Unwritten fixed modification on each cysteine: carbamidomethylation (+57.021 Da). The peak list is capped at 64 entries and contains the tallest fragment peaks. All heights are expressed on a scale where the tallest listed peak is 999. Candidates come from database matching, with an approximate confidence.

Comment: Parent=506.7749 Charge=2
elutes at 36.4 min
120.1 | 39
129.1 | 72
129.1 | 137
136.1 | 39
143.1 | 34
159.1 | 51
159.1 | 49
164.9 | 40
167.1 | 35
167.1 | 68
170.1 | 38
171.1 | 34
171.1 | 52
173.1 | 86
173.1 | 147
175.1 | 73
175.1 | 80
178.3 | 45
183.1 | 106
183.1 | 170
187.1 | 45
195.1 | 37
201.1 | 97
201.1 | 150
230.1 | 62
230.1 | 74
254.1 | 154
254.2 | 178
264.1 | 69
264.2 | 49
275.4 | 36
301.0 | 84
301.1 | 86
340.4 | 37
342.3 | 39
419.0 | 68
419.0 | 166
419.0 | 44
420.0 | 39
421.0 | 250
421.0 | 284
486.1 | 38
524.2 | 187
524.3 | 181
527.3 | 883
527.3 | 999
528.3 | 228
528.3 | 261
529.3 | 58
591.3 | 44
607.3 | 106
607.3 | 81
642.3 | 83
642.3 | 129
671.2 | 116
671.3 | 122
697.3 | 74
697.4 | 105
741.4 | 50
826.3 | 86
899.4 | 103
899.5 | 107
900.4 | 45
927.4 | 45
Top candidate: LSAVDPGTPR, firm
Backbone bonds with an ion: 5 of 9 | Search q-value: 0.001
Ions assigned:
  527.3 y5
  528.3 y5+i
  183.1 b2-H2O
  254.1 b3-H2O or y2-H2O
  201.1 b2
  173.1 a2
  642.3 y6
  899.5 y9
  175.1 y1
  264.1 y5^2
  900.4 y9+i

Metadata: Digestion was done with trypsin. Acquisition was done on Orbitrap Fusion Lumos. Expect fragment mass errors of up to 0.5 m/z.